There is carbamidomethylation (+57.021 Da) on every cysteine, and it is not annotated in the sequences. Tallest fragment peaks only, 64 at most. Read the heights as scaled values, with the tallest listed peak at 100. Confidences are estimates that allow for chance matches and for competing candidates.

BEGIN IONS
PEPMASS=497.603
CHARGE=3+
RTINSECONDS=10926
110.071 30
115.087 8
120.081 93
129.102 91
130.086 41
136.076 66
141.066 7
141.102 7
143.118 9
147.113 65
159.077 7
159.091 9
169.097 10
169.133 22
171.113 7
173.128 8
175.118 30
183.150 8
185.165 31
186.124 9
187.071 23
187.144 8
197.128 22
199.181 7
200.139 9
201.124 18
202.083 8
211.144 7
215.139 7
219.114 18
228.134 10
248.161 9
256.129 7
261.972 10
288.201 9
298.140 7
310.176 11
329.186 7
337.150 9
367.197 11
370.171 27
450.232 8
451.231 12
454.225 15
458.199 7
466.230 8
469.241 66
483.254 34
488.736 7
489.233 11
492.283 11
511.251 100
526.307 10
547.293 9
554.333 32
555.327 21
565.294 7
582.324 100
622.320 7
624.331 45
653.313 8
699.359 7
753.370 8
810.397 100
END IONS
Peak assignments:
y1 147.113
y2 310.176
y3 367.197
y4 454.225
y5 511.251
y5++ 256.129
y6 624.331
y7 753.370
y8 810.397
b2 197.128
b5 469.241
b6 582.324
y1-H2O 129.102
y1-NH3 130.086
b5-H2O 451.231
b6-NH3 565.294
a2 169.133
a6 554.333
int. AS-H2O 141.066
int. PA-CO 141.102
int. IG-CO 143.118
int. AS 159.077
int. PA 169.097
int. IG 171.113
int. GE 187.071
int. NI-CO 200.139
int. SN 202.083
int. NI 228.134
int. PASN 370.171
int. PASNI 483.254
immonium Y 136.076
Best match: VPASNIVGEIGSGYK [good]
Chemical formula: C66H107N17O22
Backbone bonds with an ion: 11 of 14
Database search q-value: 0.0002
Measured neutral mass: 1489.787 Da

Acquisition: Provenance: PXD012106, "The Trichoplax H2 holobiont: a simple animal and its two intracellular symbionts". This sample is of Trichoplax sp. H2 origin. Sample conditions: material: whole animals. The peptides result from digestion with trypsin. Fragment spectra were generated by HCD and measured on Q Exactive.